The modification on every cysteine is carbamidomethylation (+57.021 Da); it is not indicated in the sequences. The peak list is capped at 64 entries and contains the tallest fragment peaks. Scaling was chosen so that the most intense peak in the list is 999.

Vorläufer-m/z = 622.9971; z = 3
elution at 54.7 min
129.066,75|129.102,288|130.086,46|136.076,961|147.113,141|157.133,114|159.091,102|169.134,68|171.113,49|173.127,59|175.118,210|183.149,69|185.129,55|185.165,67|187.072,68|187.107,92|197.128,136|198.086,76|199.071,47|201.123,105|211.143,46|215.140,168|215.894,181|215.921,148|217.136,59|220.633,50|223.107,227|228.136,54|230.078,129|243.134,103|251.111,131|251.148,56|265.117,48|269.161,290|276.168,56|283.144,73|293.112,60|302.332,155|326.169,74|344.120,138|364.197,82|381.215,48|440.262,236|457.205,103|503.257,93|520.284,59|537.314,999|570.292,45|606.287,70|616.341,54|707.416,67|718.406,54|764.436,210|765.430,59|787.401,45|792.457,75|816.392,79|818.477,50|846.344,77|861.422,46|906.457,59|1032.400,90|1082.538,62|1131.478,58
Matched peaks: 175.12 y1 +R; 440.26 y4 +PAP; 220.63 y4++; 537.31 y5 +P; 269.16 y5++; 707.42 y7 +GI; 764.44 y8 +G; 230.08 b2 +DN; 344.12 b3 +N; 457.21 b4 +L; 570.29 b5 +L; 520.28 y5-NH3; 228.14 int(LGG)
Plausible peptides:
* DNNLLGTFDLGGIPPAPR (0.99)
Precursor error: +3.2 ppm | Bond coverage: 9 of 17 | Protein: Cytosolic HSP70 (QR46_4664, A0A132NNL3) | Neutral mass: 1865.969 Da | Residues whose order the peaks leave open: D1-N2, G6-L10, G12-I13, P15-P17

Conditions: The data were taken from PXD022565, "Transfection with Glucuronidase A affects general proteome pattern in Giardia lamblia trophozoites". Source organism: Giardia duodenalis assemblage B. The study tests how stable transfection with a plasmid expressing a foreign gene (E. coli glucuronidase A, GusA, with a puromycin resistance marker) changes the whole proteome of Giardia lamblia WBC6 trophozoites. Untransfected and GusA-transfected trophozoites were compared by label-free shotgun proteomics with three biological replicates each and three repeat injections. Sample details: strain: WBC6; material: trophozoites; genotype: wild type (untransfected); medium: modified TYI-S-33. The digesting enzyme was trypsin. Which instrument and fragmentation? Q Exactive HF and HCD.